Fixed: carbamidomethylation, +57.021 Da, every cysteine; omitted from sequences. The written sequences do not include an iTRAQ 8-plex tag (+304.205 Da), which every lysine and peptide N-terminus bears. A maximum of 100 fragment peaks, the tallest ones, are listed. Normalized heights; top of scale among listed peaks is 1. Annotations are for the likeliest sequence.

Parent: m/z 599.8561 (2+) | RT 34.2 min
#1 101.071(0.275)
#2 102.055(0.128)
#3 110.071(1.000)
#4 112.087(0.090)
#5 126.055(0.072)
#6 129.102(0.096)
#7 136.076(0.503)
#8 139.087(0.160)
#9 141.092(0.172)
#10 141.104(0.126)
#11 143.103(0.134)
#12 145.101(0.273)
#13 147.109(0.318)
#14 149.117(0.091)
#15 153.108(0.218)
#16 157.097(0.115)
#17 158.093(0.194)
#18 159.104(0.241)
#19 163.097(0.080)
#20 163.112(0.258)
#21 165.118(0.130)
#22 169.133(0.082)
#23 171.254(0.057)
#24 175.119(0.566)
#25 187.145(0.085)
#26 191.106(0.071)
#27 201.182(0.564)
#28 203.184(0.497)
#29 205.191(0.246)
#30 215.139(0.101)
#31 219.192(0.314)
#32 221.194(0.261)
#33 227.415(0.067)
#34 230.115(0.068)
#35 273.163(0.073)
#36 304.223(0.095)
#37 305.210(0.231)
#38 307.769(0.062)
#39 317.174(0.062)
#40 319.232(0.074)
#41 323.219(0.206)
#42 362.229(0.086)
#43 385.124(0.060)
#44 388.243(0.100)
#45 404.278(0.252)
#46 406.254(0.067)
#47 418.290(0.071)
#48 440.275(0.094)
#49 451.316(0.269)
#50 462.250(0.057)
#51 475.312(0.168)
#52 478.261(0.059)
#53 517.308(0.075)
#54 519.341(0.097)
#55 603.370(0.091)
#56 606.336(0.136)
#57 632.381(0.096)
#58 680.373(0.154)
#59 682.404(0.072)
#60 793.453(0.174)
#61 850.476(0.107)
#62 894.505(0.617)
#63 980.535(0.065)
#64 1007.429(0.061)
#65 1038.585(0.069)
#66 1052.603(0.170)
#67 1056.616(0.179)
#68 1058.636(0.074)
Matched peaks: 175.12 y1; 517.31 y4; 680.37 y5; 793.45 y6; 406.25 b1; 519.34 b2; 682.40 b3; 158.09 y1-NH3; 101.07 Imm-Q; 112.09 Imm-R-NH3; 136.08 Imm-Y; 305.21 whole tag
Peptide call: TLYTQIR, 80%

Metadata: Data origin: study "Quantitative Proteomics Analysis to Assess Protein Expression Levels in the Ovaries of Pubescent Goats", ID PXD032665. The specimen is from Capra hircus. Conditions of this sample: strain: Anhui white goat; material: ovary; itraq mix: prepubertal and pubertal ovaries. Proteins were proteolysed with trypsin. Acquired on Q Exactive HF.